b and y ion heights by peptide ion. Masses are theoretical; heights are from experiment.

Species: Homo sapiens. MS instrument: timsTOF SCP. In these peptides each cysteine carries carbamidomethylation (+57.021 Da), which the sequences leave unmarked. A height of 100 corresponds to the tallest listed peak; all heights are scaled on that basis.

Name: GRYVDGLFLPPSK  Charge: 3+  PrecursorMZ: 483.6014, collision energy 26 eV
331.198 (I=76) (y3)
377.193 (I=61) (b3)
428.250 (I=100) (y4)
476.262 (I=68) (b4)
591.289 (I=67) (b5)
648.310 (I=54) (b6)
761.394 (I=52) (b7)

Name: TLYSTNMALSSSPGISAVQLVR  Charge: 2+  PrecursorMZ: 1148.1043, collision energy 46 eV
387.271 (I=92) (y3)
515.330 (I=15) (y4)
614.398 (I=67) (y5)
1039.626 (I=100) (y10)
1126.658 (I=58) (y11)

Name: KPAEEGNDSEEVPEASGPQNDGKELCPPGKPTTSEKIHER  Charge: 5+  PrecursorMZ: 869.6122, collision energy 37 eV
441.220 (I=24) (y3)
464.704 (I=34) (b9²⁺)
529.225 (I=51) (b10²⁺)
554.305 (I=23) (y4)
555.277 (I=35) (b5)
593.747 (I=100) (b11²⁺)
643.281 (I=53) (b12²⁺)
726.342 (I=52) (b7)
788.926 (I=69) (y14²⁺)
868.941 (I=17) (y15²⁺)
928.401 (I=69) (b9)
1057.443 (I=50) (b10)
1186.486 (I=8) (b11)
1197.098 (I=18) (y21²⁺)

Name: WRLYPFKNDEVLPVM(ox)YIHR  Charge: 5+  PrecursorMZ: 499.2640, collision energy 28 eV
312.178 (I=90) (y2)
343.188 (I=66) (b2)
368.184 (I=88) (y5²⁺)
425.262 (I=56) (y3)
456.272 (I=52) (b3)
466.245 (I=54) (y7²⁺)
553.301 (I=100) (b8²⁺)
572.321 (I=44) (y9²⁺)
588.325 (I=56) (y4)
610.814 (I=69) (b9²⁺)
619.335 (I=50) (b4)
735.361 (I=41) (y5)
863.456 (I=19) (b6)

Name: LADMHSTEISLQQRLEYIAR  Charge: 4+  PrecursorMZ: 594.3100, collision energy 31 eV
246.156 (I=60) (y2)
300.155 (I=39) (b3)
359.240 (I=75) (y3)
443.192 (I=45) (b8²⁺)
499.734 (I=36) (b9²⁺)
522.303 (I=35) (y4)
524.799 (I=89) (y8²⁺)
543.250 (I=41) (b10²⁺)
568.255 (I=25) (b5)
588.828 (I=100) (y9²⁺)
645.370 (I=47) (y10²⁺)
651.346 (I=21) (y5)
688.886 (I=64) (y11²⁺)
745.428 (I=57) (y12²⁺)
756.334 (I=36) (b7)
764.430 (I=32) (y6)
809.949 (I=27) (y13²⁺)
860.473 (I=36) (y14²⁺)
862.443 (I=20) (b15²⁺)
885.377 (I=18) (b8)
903.989 (I=57) (y15²⁺)
972.518 (I=56) (y16²⁺)

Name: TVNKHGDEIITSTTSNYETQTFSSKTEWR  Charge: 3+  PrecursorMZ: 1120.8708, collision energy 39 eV
319.174 (I=38) (b6²⁺)
361.198 (I=63) (y2)
443.261 (I=68) (b4)
497.751 (I=100) (b9²⁺)
554.293 (I=72) (b10²⁺)
580.320 (I=47) (b5)
591.289 (I=41) (y4)
719.383 (I=42) (y5)
752.369 (I=28) (b7)
792.897 (I=71) (b15²⁺)
806.416 (I=51) (y6)
849.918 (I=76) (b16²⁺)
893.448 (I=21) (y7)
994.495 (I=75) (b9)
1107.579 (I=39) (b10)
1161.048 (I=74) (b21²⁺)

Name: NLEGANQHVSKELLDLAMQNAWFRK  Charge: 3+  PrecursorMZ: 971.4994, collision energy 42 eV
228.134 (I=100) (b2)
357.177 (I=83) (b3)
414.198 (I=62) (b4)
450.282 (I=87) (y3)
475.254 (I=58) (y7²⁺)
485.235 (I=37) (b5)
636.362 (I=30) (y4)
654.321 (I=49) (b12²⁺)
707.399 (I=37) (y5)
710.863 (I=42) (b13²⁺)
727.337 (I=55) (b7)
746.890 (I=72) (y12²⁺)
767.405 (I=8) (b14²⁺)
803.432 (I=21) (y13²⁺)
821.442 (I=45) (y6)
824.918 (I=19) (b15²⁺)
864.396 (I=16) (b8)
949.500 (I=33) (y7)
963.464 (I=40) (b9)
982.499 (I=41) (b18²⁺)
1080.541 (I=10) (y8)
1151.578 (I=42) (y9)
1307.634 (I=68) (b12)

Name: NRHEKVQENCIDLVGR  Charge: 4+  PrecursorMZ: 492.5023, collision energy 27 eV
232.140 (I=17) (y2)
271.151 (I=12) (b2)
331.209 (I=56) (y3)
333.178 (I=21) (b5²⁺)
382.712 (I=20) (b6²⁺)
408.210 (I=23) (b3)
416.721 (I=13) (y7²⁺)
444.293 (I=41) (y4)
446.741 (I=21) (b7²⁺)
511.262 (I=30) (b8²⁺)
537.253 (I=25) (b4)
538.264 (I=20) (y9²⁺)
559.320 (I=100) (y5)
568.284 (I=46) (b9²⁺)
648.299 (I=31) (b10²⁺)
665.348 (I=20) (b5)
672.404 (I=22) (y6)
704.841 (I=13) (b11²⁺)
762.355 (I=19) (b12²⁺)
764.416 (I=11) (b6)
892.475 (I=13) (b7)
1135.560 (I=8) (b9)

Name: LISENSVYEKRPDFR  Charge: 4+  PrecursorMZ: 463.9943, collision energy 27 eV
314.207 (I=39) (b3)
322.187 (I=100) (y2)
409.735 (I=30) (y6²⁺)
437.214 (I=30) (y3)
443.250 (I=21) (b4)
474.257 (I=48) (y7²⁺)
534.267 (I=21) (y4)
555.788 (I=41) (y8²⁺)
557.293 (I=42) (b5)
605.322 (I=11) (y9²⁺)
644.325 (I=27) (b6)
648.838 (I=41) (y10²⁺)
690.368 (I=20) (y5)
705.860 (I=70) (y11²⁺)
813.897 (I=21) (y13²⁺)

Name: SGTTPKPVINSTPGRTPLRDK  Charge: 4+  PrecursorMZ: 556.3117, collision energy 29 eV
246.108 (I=70) (b3)
498.280 (I=64) (b10²⁺)
520.304 (I=78) (y9²⁺)
572.304 (I=15) (b6)
614.344 (I=61) (y11²⁺)
628.378 (I=8) (y5)
669.357 (I=8) (b7)
671.365 (I=61) (y12²⁺)
768.425 (I=63) (b8)
825.968 (I=73) (y15²⁺)
881.509 (I=28) (b9)
890.015 (I=100) (y16²⁺)

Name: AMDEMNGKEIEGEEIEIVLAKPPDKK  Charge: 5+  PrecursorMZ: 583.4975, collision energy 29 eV
275.208 (I=19) (y2)
292.674 (I=100) (y5²⁺)
318.112 (I=49) (b3)
447.154 (I=52) (b4)
448.782 (I=80) (y8²⁺)
487.287 (I=48) (y4)
498.316 (I=73) (y9²⁺)
503.702 (I=81) (b9²⁺)
554.858 (I=85) (y10²⁺)
560.244 (I=48) (b10²⁺)
584.340 (I=21) (y5)
619.379 (I=77) (y11²⁺)
675.921 (I=54) (y12²⁺)
712.435 (I=35) (y6)
740.443 (I=80) (y13²⁺)
749.259 (I=36) (b7)
783.472 (I=26) (y7)
896.556 (I=39) (y8)
995.625 (I=43) (y9)
1006.397 (I=31) (b9)

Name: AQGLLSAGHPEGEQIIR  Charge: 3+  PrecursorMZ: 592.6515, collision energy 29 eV
200.103 (I=62) (b2)
257.124 (I=51) (b3)
370.208 (I=42) (b4)
401.287 (I=72) (y3)
471.256 (I=53) (y8²⁺)
529.346 (I=51) (y4)
531.272 (I=57) (b11²⁺)
539.786 (I=78) (y9²⁺)
568.296 (I=100) (y10²⁺)
570.325 (I=43) (b6)
603.815 (I=49) (y11²⁺)
647.331 (I=67) (y12²⁺)
703.873 (I=85) (y13²⁺)
715.410 (I=45) (y6)
760.415 (I=53) (y14²⁺)
788.926 (I=72) (y15²⁺)
844.452 (I=76) (y7)
941.505 (I=72) (y8)
1293.655 (I=30) (y12)